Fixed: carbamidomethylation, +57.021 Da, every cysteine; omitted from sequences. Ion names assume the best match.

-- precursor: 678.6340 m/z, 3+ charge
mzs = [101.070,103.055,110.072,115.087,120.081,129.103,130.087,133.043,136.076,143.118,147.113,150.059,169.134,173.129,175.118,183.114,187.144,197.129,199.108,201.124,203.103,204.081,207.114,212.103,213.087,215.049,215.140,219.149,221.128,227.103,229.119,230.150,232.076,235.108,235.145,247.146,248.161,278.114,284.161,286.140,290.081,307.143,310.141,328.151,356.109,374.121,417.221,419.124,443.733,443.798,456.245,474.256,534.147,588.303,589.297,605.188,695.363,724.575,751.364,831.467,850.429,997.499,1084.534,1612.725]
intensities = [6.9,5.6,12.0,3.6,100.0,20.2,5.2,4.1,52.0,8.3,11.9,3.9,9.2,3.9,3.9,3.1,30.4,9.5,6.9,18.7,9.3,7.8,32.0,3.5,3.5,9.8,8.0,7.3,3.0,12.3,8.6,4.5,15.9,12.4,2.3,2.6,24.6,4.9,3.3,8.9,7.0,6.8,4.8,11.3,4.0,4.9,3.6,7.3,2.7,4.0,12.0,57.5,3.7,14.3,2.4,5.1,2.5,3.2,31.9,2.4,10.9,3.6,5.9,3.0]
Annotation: 147.113 [y1] | 248.161 [y2] | 474.256 [y4] | 588.303 [y5] | 751.364 [y6] | 850.429 [y7] | 997.499 [y8] | 1084.534 [y9] | 232.076 [b2] | 605.188 [b5] | 129.103 [y1-H2O] | 130.087 [y1-NH3] | 230.150 [y2-H2O] | 456.245 [y4-H2O] | 229.119 [y4-NH3(2+)] | 286.140 [y5-NH3(2+)] | 204.081 [a2] | 173.129 [int. LS-CO] | 183.114 [int. LS-H2O] | 187.144 [int. TL-CO] | 197.129 [int. TL-H2O] | 199.108 [int. PE-CO] | 201.124 [int. LS] | 207.114 [int. SF-CO] | 212.103 [int. NP] | 215.140 [int. TL] | 219.149 [int. FV-CO] | 227.103 [int. PE] | 235.108 [int. SF] | 247.146 [int. FV] | 278.114 [int. YN] | 290.081 [int. CE] | 310.141 [int. PET-H2O] | 328.151 [int. PET] | 356.109 [int. EED-H2O] | 374.121 [int. EED] | 419.124 [int. CEE] | 534.147 [int. CEED] | 120.081 [immonium F] | 133.043 [immonium C(cam)] | 136.076 [immonium Y]
Peptide: ACEEDMTLSFVYNPETK 99%
Mods: only the fixed ones | Chemical formula: C87H132N20O32S2 | Calculated monoisotopic mass: 2032.8758 Da | Precursor mass error: +2.1 ppm | Bonds covered: 10 of 16 | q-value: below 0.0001 | Source protein: Elongation factor G (HMPREF9195_01723, A0AA87TE98) | Observed mass: 2032.880 Da

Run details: Comparative genomics of bovine digital dermatitis treponemes, human treponemes and a bovine gastrointestinal treponeme, supported by shotgun proteomics of the sequenced strains grown in routine culture. Proteomes were used to confirm expression of genes unique to bovine strains, such as the phosphate utilisation cluster and the mannuronic acid sugar pathway. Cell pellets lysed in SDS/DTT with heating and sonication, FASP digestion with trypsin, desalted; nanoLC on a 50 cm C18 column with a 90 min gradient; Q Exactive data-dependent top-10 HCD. Sample conditions: material: cell pellet. The digest was prepared with trypsin. The measurements were made on Q Exactive.